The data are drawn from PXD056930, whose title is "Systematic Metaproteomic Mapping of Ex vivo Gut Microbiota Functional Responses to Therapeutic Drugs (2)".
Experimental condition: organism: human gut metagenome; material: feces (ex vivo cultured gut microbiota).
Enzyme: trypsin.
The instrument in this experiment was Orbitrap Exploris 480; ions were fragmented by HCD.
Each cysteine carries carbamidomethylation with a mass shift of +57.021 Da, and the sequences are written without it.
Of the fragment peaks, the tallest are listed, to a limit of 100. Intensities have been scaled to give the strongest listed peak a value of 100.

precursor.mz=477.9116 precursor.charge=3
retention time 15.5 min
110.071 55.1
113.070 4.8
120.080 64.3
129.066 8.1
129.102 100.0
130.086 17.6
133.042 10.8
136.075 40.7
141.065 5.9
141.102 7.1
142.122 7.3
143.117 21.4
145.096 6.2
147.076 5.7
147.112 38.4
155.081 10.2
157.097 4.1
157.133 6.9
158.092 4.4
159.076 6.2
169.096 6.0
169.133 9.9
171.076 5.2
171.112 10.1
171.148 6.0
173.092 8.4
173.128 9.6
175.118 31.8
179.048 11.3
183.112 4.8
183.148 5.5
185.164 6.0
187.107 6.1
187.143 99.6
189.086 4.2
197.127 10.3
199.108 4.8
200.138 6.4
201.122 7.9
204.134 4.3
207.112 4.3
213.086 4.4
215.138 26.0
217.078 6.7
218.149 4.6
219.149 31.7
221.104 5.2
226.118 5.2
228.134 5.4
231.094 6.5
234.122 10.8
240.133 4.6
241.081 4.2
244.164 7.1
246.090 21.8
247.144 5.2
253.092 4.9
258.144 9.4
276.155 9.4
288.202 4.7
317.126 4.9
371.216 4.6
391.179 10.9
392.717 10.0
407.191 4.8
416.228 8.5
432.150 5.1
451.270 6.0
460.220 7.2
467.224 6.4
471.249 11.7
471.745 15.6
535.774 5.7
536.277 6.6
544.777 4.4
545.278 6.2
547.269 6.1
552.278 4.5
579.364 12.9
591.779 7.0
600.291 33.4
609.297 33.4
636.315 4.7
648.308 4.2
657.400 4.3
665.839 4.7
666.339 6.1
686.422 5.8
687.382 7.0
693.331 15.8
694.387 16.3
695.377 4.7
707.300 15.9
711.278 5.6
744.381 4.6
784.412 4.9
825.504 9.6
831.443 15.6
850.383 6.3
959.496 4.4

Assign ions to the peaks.
- y1 +R, 175.118
- y2 +L, 288.202
- y4 +KY, 579.364
- y5 +D, 694.387
- y6 +H, 831.443
- y6²⁺, 416.228
- y7 +Q, 959.496
- y8²⁺ +E, 544.777
- y9²⁺ +E, 609.297
- y10²⁺ +I, 665.839
- b2 +TI, 215.138
- y1-NH3, 158.092
- y7-H2O²⁺, 471.249
- y7-NH3²⁺, 471.745
- y8-H2O²⁺, 535.774
- y9-H2O²⁺, 600.291
- b2-H2O, 197.127
- a2, 187.143
- int. DKY, 407.191
- immonium H, 110.071
- immonium Y, 136.075
- y8-H2O²⁺+i, 536.277
- y10²⁺+i, 666.339

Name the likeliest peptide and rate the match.
- TIEEQHDKYLR [0.99]